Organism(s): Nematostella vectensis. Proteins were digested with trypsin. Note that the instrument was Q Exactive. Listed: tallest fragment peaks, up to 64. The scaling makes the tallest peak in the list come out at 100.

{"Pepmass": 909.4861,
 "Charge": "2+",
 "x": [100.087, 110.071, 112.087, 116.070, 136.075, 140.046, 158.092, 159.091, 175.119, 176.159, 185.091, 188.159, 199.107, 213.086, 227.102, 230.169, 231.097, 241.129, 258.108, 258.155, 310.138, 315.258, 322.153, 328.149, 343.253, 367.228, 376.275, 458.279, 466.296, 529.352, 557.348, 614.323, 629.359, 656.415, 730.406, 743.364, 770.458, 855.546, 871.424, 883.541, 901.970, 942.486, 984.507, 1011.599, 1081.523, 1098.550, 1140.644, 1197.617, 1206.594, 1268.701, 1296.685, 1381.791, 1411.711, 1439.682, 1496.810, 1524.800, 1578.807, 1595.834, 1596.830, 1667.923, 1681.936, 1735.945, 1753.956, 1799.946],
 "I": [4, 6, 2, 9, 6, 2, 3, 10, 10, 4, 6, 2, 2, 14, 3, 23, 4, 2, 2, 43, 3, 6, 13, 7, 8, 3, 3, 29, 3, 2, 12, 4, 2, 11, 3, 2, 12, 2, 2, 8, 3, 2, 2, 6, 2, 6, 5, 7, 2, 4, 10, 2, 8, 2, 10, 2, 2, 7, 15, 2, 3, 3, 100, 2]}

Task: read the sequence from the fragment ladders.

Neutral mass 1816.958 Da (precursor m/z 909.4861, 2+).

Reading the b ions from the N-terminus, with a proton (1.007) as the start:
b1 343.253: +342.246 = L/I with the terminal +229.16
b2 458.279: +115.026 = D
b3 557.348: +99.069 = V
b4 656.415: +99.067 = V
b5 770.458: +114.043 = N
b6 883.541: +113.083 = L/I
b7 1011.599: +128.058 = Q
b8 1140.644: +129.045 = E
b9 1268.701: +128.057 = Q
b10 1381.791: +113.090 = L/I
b11 1496.810: +115.019 = D
From the final b ion to the whole peptide (MH+ minus water): 303.14 = a gap that could be M(+15.99) + R

What the steps support is (tmt)-LDVVNLQEQLD{303.14}; they leave the rest open. L = Leu or Ile.

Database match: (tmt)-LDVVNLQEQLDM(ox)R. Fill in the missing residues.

303.14 = M(ox)R (calculated 303.137)
Its calculated mass is 1816.956 Da, and the precursor gives 1816.958.

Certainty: confident, 99%
Peak identities: 175.119 -> y1, 322.153 -> y2, 343.253 -> b1, 458.279 -> b2, 557.348 -> b3, 656.415 -> b4, 770.458 -> b5, 883.541 -> b6, 1011.599 -> b7, 1140.644 -> b8, 1268.701 -> b9, 1381.791 -> b10, 1496.810 -> b11, 158.092 -> y1-NH3, 258.155 -> y2-CH4SO, 614.323 -> y5-CH4SO, 743.364 -> y6-CH4SO, 871.424 -> y7-CH4SO, 984.507 -> y8-CH4SO, 1098.550 -> y9-CH4SO, 1197.617 -> y10-CH4SO, 1296.685 -> y11-CH4SO, 1411.711 -> y12-CH4SO, 315.258 -> a1, 529.352 -> a3, 855.546 -> a6, 112.087 -> imm. R-NH3, 230.169 -> intact tag